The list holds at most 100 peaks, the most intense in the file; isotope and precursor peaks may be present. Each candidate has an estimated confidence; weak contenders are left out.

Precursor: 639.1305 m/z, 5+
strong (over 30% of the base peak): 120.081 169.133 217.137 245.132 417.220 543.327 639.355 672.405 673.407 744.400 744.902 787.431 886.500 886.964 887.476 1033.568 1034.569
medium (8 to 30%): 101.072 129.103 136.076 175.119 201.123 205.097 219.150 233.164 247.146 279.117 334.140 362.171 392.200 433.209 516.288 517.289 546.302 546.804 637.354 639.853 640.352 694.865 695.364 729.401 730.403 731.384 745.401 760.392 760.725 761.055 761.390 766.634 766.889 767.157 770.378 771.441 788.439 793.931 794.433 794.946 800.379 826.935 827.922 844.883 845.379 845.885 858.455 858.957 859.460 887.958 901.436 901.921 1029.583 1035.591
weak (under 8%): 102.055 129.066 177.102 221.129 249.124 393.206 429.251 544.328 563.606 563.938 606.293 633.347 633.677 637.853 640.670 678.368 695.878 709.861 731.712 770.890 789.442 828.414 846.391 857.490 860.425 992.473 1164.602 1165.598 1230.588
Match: GAVEKGEELSC[Carbamidomethyl]EERNLLSVAYKNVVGGQR, very strong, 99%
Modified residues: carbamidomethylation on C11
Error: +3.8 ppm
Matched intensity: 17%
Backbone bonds with an ion: 12 of 28
Source protein: 14-3-3 protein sigma (SFN, P31947)
Residues the ladder does not order: G1-A2, V3-E8, C11-N15, L17-V19, A20-Y21, N23-V24, G26-Q28
Peak annotations: 175.119 (y1), 417.220 (y4), 516.288 (y5), 729.401 (y7), 857.490 (y8), 429.251 (y8++), 546.302 (y10++), 731.384 (y19+++), 760.392 (y20+++), 129.066 (b2), 800.379 (b8), 844.883 (b15++), 901.436 (b16++), 992.473 (b18-H2O++), 101.072 (a2), 102.055 (imm(E)), 136.076 (imm(Y)), 546.804 (y10++ 13C), 730.403 (y7 13C), 760.725 (y20+++ 13C), 761.055 (y20+++ 13C2), 761.390 (y20+++ 13C3), 845.379 (b15++ 13C), 845.885 (b15++ 13C2), 846.391 (b15++ 13C3)

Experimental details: Sample organism: Homo sapiens. Recorded for this sample: material: prostate tissue, FFPE radical prostatectomy; extract: whole cell protein extract, FASP digest; method: super-SILAC spike-in, SAX fractionation, Q Exactive. Peptides were generated by digestion with trypsin. Peptide fragmentation: HCD.